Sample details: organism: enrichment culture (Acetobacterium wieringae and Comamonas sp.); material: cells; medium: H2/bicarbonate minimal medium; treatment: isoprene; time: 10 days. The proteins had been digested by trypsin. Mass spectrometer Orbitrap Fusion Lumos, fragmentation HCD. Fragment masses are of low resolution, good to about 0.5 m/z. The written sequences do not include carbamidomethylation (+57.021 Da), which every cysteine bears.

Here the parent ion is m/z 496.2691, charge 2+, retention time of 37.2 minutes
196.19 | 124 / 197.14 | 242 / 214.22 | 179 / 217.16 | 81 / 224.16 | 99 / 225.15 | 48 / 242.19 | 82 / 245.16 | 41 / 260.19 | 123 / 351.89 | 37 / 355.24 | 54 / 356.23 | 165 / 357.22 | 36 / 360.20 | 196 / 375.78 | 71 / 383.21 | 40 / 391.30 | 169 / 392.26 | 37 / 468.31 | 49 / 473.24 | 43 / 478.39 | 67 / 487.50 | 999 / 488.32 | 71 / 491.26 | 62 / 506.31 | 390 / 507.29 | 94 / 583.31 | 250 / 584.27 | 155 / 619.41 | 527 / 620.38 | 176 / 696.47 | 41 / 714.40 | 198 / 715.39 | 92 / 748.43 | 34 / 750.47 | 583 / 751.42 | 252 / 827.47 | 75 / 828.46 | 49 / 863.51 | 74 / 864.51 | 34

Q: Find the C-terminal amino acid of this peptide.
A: Lysine (K).

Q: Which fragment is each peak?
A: 260.19 [y2+], 391.30 [y3+], 506.31 [y4+], 619.41 [y5+], 750.47 [y6+], 375.78 [y6++], 863.51 [y7+], 242.19 [b2+], 224.16 [b2-H2O+], 355.24 [b3-H2O+], 356.23 [b3-NH3+], 468.31 [b4-H2O+], 583.31 [b5-H2O+], 714.40 [b6-H2O+], 827.47 [b7-H2O+], 214.22 [a2+], 487.50 [precursor-H2O++], 357.22 [b3-NH3+ M+1], 392.26 [y3+ M+1], 507.29 [y4+ M+1], 620.38 [y5+ M+1], 751.42 [y6+ M+1], 864.51 [y7+ M+1]

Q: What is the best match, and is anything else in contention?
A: QLMLDMLK 0.99

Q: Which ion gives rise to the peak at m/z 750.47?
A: The peak at m/z 750.47 comes from y6+, that is, the last 6 residues (MLDMLK), charge 1+.

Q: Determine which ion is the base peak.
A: m/z 487.50: precursor-H2O++, the whole peptide after loss of water.